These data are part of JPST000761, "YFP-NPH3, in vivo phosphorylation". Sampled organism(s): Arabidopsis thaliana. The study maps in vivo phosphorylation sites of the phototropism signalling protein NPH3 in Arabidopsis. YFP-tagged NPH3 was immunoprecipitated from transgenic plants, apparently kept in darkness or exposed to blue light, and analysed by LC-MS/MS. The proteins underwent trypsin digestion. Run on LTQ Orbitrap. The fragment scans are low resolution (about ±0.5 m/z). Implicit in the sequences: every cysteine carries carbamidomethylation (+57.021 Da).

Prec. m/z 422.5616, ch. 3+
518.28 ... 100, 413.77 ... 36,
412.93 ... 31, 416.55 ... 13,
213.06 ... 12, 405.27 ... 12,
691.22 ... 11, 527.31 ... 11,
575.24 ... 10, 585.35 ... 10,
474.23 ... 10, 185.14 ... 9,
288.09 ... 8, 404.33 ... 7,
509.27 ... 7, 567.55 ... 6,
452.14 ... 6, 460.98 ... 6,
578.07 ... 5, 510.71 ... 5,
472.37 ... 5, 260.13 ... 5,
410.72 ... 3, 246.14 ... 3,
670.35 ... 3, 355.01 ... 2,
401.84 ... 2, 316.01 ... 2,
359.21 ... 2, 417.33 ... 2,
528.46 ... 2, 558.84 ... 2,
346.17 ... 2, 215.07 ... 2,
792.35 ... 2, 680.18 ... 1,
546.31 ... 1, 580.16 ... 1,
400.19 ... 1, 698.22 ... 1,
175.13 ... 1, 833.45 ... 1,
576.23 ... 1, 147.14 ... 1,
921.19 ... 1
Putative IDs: {"LVDSYLTEVAR": "99%"}
Theoretical neutral mass: 1264.6663 Da | Matched intensity: 57% | Cleavages seen: 5 of 10 | Precursor neutral mass: 1264.663 Da | Order not shown by the fragments: L1-V2, D3-Y5, E8-V9, A10-R11
Marked peaks: [(185.14, "a2"), (213.06, "b2"), (246.14, "y2"), (288.09, "y5^2+"), (416.55, "parent-18^3+"), (452.14, "b8-18^2+"), (474.23, "y4"), (510.71, "b9^2+"), (518.28, "y9-18^2+"), (527.31, "y9^2+"), (575.24, "y5"), (576.23, "y5 isotope"), (578.07, "b5"), (670.35, "y6-18"), (691.22, "b6"), (792.35, "b7")]